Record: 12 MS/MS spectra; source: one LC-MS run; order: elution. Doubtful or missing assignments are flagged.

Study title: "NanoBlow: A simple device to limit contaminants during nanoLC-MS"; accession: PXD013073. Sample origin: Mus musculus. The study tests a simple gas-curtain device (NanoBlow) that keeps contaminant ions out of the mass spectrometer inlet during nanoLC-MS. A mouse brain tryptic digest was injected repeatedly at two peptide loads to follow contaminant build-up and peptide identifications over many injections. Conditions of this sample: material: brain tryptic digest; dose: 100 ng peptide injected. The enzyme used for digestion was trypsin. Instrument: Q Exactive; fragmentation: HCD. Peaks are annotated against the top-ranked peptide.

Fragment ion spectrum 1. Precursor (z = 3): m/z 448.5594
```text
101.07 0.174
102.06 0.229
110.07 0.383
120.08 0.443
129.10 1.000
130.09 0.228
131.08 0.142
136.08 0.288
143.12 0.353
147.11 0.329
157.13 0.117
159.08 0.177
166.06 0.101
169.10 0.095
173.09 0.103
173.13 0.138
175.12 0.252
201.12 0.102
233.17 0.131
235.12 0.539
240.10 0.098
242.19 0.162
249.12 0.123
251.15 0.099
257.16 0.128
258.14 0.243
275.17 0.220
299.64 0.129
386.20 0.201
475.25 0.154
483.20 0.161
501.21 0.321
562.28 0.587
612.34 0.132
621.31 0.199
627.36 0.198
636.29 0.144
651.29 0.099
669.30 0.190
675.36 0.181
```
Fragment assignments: 101.07 immonium Q, 102.06 immonium E, 110.07 immonium H, 129.10 y1-H2O, 130.09 y1-NH3, 131.08 int. SA-CO, 136.08 immonium Y, 147.11 y1, 159.08 int. SA, 169.10 int. PA, 173.13 int. LS-CO, 201.12 int. LS, 257.16 y2-H2O, 258.14 y2-NH3, 275.17 y2, 299.64 b5++, 386.20 y3-H2O, 475.25 y4, 483.20 b4-H2O, 501.21 b4, 562.28 y5, 651.29 b6-H2O, 669.30 b6, 675.36 y6
Suggested sequence: PH[Oxidation]SYPALSAEQK, very weak, 20%; P[Oxidation]HSYPALSAEQK, very weak, 10%; PHSYP[Oxidation]ALSAEQK, very weak, 5%; another sequence or form, moderate, 65%

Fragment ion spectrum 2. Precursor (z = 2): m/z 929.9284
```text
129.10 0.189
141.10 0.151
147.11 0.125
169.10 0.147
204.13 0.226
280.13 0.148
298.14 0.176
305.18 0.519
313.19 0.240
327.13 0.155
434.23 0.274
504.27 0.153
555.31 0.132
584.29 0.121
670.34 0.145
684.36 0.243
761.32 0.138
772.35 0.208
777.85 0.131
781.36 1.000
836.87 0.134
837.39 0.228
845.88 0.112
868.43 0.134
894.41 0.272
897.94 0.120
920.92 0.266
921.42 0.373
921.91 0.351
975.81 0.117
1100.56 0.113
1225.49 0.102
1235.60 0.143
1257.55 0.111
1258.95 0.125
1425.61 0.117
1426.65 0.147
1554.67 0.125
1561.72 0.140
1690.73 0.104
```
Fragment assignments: 129.10 y1-H2O, 141.10 a2, 147.11 y1, 169.10 b2, 204.13 y2, 280.13 b3-H2O, 298.14 b3, 305.18 y3, 327.13 int. PNN[Deamidated], 434.23 y4, 761.32 b7, 772.35 y14-H2O++, 777.85 b14++, 781.36 y14++, 836.87 y15-H2O++, 845.88 y15++, 868.43 y8, 894.41 y16++, 920.92 precursor-H2O++, 921.42 precursor-NH3++, 1225.49 b11, 1235.60 y11, 1425.61 b13, 1554.67 b14, 1561.72 y14, 1690.73 y15
Suggested sequence: APEPNN[Deamidated]HTEYASIETGK, weak, 50%; APEPN[Deamidated]NHTEYASIETGK, weak, 50%

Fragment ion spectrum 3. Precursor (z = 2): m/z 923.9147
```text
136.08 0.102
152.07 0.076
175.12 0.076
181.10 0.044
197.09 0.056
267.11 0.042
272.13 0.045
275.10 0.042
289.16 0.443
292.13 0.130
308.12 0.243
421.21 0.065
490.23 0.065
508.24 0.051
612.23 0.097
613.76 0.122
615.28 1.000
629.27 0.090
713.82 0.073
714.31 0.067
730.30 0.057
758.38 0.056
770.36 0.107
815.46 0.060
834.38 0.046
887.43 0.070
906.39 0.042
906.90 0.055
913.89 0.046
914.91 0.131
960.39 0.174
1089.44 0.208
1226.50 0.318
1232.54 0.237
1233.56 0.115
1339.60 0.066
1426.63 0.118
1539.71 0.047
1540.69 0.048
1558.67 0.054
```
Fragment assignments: no ion series assigned
Suggested sequence: unassigned

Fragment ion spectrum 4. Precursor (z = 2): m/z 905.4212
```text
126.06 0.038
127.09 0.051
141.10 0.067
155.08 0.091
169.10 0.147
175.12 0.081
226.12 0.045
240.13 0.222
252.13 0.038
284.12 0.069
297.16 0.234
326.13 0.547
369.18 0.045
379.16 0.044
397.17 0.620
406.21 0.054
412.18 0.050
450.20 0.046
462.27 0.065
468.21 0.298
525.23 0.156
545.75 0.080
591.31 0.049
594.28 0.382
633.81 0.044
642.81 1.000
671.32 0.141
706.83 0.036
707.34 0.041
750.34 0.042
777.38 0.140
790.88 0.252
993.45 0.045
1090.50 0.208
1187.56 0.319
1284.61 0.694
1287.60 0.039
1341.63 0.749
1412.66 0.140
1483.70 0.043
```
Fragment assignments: 155.08 b2-H2O, 175.12 y1, 545.75 y9++, 594.28 y10++, 642.81 y11++, 671.32 y12++, 706.83 y13++, 707.34 y13++ iso1, 1090.50 y9, 1187.56 y10, 1284.61 y11, 1287.60 b13-H2O, 1341.63 y12, 1412.66 y13
Suggested sequence: ATQPAGPPAQ[Deamidated]PC[Carbamidomethyl]QLC[Carbamidomethyl]GR, weak, 45%; ATQPAGPPAQPC[Carbamidomethyl]Q[Deamidated]LC[Carbamidomethyl]GR, weak, 40%; another sequence or form, very weak, 15%

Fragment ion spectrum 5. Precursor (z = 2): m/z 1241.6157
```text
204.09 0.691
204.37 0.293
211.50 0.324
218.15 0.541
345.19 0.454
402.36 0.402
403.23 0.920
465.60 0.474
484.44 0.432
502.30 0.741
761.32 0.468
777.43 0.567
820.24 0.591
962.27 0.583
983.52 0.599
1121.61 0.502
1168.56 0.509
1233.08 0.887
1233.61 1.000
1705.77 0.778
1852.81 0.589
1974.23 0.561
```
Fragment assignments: 218.15 y2, 345.19 b3, 403.23 y4, 502.30 y5, 777.43 y7, 983.52 b9, 1168.56 b21++, 1233.08 precursor-NH3++, 1233.61 b11, 1705.77 b15, 1852.81 b16
Suggested sequence: TSRPEN[Deamidated]AIIYSNNEDFQVGQAK, moderate, 80%; another sequence or form, very weak, 20%

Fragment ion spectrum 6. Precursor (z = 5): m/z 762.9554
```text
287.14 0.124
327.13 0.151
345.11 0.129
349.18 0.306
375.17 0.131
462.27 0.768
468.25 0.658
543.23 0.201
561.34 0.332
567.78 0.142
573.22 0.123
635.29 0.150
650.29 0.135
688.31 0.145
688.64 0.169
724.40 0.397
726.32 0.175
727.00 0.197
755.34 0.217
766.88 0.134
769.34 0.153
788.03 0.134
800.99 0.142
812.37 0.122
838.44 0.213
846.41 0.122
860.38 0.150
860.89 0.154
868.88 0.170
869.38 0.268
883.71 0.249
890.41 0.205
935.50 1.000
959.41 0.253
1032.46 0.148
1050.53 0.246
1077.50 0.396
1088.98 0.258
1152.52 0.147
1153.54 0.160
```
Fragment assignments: 327.13 int. NPD, 345.11 int. GGDD, 349.18 y3, 375.17 int. PNY, 462.27 y4, 468.25 y8++, 543.23 b5, 561.34 y5, 650.29 b17+++, 724.40 y6, 838.44 y7, 860.38 b15-NH3++, 868.88 b15++, 869.38 b15++ iso1, 935.50 y8, 959.41 b26+++, 1050.53 y9, 1152.52 b20++
Suggested sequence: HGGYQPSDEH[Carbamidomethyl]KTDLNPDNLQGGDDLDPNYVLSSR, very weak, 30%; another sequence or form, moderate, 70%

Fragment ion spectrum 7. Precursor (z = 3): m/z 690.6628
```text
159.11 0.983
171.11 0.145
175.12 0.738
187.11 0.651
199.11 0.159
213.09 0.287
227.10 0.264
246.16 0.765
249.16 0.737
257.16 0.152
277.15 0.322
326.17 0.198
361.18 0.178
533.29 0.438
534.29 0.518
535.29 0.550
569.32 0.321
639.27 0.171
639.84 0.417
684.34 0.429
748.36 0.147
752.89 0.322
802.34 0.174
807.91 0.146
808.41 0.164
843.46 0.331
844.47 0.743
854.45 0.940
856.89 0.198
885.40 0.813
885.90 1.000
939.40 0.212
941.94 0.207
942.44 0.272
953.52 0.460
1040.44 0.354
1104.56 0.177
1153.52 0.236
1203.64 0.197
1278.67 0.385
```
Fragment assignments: 159.11 a2, 175.12 y1, 187.11 b2, 246.16 y2, 361.18 y3, 639.27 y5, 748.36 y12++, 802.34 y6, 856.89 y14++, 885.40 y15++, 885.90 y15++ iso1, 939.40 y7, 941.94 y16++, 942.44 y16++ iso1, 1040.44 y8, 1153.52 y9
Suggested sequence: SVIGGC[Carbamidomethyl]TQLLTHYYDDAR via the M+1 peak, strong, 90%

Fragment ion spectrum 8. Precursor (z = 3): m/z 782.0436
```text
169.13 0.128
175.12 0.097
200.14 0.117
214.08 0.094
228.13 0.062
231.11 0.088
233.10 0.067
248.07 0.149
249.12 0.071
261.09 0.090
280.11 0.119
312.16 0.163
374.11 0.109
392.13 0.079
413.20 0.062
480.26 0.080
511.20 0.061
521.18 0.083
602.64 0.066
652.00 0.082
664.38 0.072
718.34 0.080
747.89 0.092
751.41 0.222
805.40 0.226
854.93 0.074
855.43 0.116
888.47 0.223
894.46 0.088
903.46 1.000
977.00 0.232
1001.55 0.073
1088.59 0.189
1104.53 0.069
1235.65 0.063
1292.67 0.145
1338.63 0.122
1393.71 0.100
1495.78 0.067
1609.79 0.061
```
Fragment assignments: 175.12 y1, 214.08 b3-H2O, 248.07 int. SC[Carbamidomethyl], 312.16 int. PVD, 374.11 b4-H2O, 392.13 b4, 413.20 int. PVDT, 480.26 y4, 521.18 b5-H2O, 664.38 y6, 747.89 y14++, 751.41 y7, 805.40 y15++, 854.93 y16++, 855.43 y16++ iso1, 888.47 y8, 894.46 y17-H2O++, 903.46 y17++, 977.00 y18++, 1001.55 y9, 1088.59 y10, 1235.65 y11, 1292.67 y12, 1393.71 y13, 1609.79 y15
Suggested sequence: GSSC[Carbamidomethyl]FPVDTTGFSLHSAIYAAR, very strong, 99%

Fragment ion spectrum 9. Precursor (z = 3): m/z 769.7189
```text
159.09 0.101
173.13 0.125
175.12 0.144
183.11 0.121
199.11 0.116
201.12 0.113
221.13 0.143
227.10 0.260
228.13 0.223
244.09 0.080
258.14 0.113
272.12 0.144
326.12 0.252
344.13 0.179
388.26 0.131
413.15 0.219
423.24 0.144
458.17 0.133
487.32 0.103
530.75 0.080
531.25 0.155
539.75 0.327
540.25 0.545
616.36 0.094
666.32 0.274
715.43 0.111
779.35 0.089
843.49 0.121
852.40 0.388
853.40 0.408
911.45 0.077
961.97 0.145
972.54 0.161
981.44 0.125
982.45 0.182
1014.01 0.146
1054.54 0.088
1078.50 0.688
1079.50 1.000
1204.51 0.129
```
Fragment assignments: 258.14 y2-NH3, 272.12 b3, 388.26 y3, 487.32 y4, 616.36 y5, 715.43 y6, 843.49 y7, 911.45 y16++, 961.97 y17++, 972.54 y8, 1204.51 b12-H2O
Suggested sequence: EAALTNEEVGADLEQVEVLQK with a sodium ion in place of a proton (+21.982 Da); the site is not settled, weak, 40%; another sequence or form, weak, 60%

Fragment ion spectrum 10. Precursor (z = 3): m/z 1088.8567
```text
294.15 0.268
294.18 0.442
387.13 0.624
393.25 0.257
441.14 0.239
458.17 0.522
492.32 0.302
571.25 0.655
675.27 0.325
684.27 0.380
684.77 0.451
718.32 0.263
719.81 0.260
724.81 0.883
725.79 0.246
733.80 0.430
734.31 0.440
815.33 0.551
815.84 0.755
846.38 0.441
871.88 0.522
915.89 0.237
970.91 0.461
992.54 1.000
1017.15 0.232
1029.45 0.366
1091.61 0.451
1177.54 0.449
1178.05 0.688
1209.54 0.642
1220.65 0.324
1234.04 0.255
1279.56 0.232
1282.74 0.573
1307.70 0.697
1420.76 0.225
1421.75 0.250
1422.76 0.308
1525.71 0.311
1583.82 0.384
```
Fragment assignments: 294.18 y2, 393.25 y3, 492.32 y4, 970.91 b17-NH3++, 992.54 y9, 1091.61 y10, 1220.65 y11, 1307.70 y12, 1420.76 y13, 1525.71 y27++, 1583.82 y14
Suggested sequence: LTPPVQ[Deamidated]EEMGHC[Carbamidomethyl]DSVYLSEVGDTQVVVFK, weak, 45%; LTPPVQEEMGHC[Carbamidomethyl]DSVYLSEVGDTQVVVFK via the M+1 peak, very weak, 30%; another sequence or form, very weak, 25%

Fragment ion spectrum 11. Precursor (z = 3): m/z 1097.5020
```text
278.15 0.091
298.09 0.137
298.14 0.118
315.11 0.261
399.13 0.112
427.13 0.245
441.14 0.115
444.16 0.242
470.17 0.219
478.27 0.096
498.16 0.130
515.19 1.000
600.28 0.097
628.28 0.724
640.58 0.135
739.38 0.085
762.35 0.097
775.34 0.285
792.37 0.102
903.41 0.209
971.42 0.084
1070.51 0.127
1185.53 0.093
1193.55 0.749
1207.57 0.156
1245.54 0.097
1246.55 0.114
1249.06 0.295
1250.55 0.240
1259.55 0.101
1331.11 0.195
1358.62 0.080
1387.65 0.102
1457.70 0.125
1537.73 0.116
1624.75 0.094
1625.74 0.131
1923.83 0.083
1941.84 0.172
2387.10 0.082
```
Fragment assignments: 762.35 y6, 1207.57 b20++, 1259.55 b10
Suggested sequence: FRC[Carbamidomethyl]KDC[Carbamidomethyl]SAAYDTLVELTVHM[Oxidation]NETGHYR via the M+1 peak, weak, 40%; FRC[Carbamidomethyl]KDC[Carbamidomethyl]SAAYDTLVELTVHM[Oxidation]N[Deamidated]ETGHYR, very weak, 20%; another sequence or form, weak, 40%

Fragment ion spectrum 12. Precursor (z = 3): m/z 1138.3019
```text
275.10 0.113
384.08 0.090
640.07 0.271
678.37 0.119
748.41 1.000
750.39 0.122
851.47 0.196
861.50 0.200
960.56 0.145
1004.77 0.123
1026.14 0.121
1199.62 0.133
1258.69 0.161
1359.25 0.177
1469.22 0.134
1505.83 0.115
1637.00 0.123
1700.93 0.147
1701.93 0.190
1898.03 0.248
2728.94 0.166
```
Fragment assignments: 678.37 b7-H2O, 748.41 y6, 851.47 y15++, 861.50 y7, 960.56 y8, 1199.62 y22-H2O++, 1359.25 y25++, 1505.83 y13, 1701.93 y15, 1898.03 y17
Suggested sequence: DLLGPTVSLTQAAFTPVPVDTSQ[Deamidated]IVLPPHLER, weak, 40%; DLLGPTVSLTQAAFTPVPVDTSQIVLPPHLER via the M+1 peak, very weak, 15%; another sequence or form, weak, 45%